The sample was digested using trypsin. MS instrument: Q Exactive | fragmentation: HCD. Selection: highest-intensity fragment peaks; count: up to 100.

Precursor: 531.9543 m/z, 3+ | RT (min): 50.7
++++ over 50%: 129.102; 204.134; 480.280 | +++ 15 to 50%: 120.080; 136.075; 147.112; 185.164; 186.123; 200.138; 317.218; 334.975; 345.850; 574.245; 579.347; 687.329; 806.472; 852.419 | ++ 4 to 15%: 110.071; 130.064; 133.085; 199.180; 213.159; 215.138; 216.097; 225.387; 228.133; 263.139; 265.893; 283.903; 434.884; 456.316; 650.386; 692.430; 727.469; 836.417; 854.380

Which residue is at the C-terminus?
K, lysine.

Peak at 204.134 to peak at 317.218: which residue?
The spacing of 113.084 matches leucine or isoleucine (L/I), whose residue mass is 113.084.

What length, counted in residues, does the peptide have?
Length: 15 residues.

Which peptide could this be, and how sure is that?
GKSDDALTNLVYIGK (prob. 0.99)

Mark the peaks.
129.102 (y1-H2O) | 204.134 (y2) | 480.280 (y4) | 317.218 (y3) | 579.347 (y5) | 574.245 (b6) | 185.164 (int. LV-CO) | 136.075 (Imm-Y) | 186.123 (b2) | 200.138 (int. NL-CO) | 147.112 (y1) | 687.329 (b7) | 806.472 (y7) | 263.139 (int. VY) | 692.430 (y6) | 216.097 (int. TN) | 228.133 (int. NL) | 215.138 (int. LT) | 213.159 (int. LV)